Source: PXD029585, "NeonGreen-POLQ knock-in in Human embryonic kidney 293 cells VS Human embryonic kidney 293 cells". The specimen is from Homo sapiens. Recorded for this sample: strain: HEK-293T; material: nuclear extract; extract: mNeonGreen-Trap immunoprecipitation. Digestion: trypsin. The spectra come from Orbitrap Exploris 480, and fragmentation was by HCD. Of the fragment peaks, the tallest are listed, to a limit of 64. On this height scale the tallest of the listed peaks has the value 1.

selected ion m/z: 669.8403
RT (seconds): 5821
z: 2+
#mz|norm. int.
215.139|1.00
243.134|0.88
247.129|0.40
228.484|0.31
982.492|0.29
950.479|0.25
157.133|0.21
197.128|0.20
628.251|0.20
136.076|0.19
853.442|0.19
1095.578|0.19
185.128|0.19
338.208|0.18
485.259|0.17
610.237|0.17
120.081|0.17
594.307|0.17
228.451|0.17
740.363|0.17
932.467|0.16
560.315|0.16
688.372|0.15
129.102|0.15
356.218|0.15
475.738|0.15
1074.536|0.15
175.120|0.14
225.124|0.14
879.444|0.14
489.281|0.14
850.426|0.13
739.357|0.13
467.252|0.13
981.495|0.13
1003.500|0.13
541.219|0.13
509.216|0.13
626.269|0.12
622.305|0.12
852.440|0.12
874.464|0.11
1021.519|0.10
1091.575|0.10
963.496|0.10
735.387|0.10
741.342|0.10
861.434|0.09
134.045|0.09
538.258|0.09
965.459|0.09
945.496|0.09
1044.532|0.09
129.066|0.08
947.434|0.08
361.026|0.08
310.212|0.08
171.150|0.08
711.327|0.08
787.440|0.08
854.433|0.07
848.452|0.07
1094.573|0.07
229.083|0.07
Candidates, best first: unknown